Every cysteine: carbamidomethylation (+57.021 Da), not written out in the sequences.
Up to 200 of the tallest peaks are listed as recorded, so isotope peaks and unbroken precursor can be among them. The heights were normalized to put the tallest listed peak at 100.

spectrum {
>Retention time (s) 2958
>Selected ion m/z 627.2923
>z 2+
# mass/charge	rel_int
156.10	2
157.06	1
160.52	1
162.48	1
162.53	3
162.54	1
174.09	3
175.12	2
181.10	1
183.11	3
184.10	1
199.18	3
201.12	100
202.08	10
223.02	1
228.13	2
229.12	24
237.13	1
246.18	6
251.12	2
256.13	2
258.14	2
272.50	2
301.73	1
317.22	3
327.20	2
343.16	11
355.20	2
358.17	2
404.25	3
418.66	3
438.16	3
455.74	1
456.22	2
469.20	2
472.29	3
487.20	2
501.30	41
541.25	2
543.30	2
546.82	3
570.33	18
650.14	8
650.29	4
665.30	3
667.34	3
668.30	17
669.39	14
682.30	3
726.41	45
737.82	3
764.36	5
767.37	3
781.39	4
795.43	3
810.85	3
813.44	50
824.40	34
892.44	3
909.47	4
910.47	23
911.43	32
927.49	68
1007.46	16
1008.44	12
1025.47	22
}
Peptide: DINSGVS(+79.97)PSAVK
Est. probability: 99%
Modifications: phosphorylation on S7; Molecular formula: C49H85N14O22P; Calculated monoisotopic mass: 1252.5700 Da; Precursor mass error: -0.0 ppm; Bond coverage: 9 of 11; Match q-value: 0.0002
Interpreted peaks:
174.09,int(NS-CO)
201.12,a2
202.08,int(NS)
228.13,int(IN)
229.12,b2
246.18,y2
256.13,int(PSA)
258.14,int(SAV)
317.22,y3
343.16,b3
355.20,int(PSAV)
358.17,int(NSGV)
404.25,y4
456.22,y9^2
469.20,b5-H2O
501.30,y5
570.33,y6-H3PO4
650.29,y6-H2O
668.30,y6
669.39,y7-H3PO4
726.41,y8-H3PO4
767.37,y7
813.44,y9-H3PO4
824.40,y8
911.43,y9
927.49,y10-H3PO4
1007.46,y10-H2O
1008.44,y10-NH3
1025.47,y10

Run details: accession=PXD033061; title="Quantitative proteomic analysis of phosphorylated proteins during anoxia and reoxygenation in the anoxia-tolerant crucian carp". This one is from Carassius carassius. Recorded for this sample: material: brain; extract: phosphopeptides (TiO2 enrichment). Protease used: trypsin. Acquired on Q Exactive.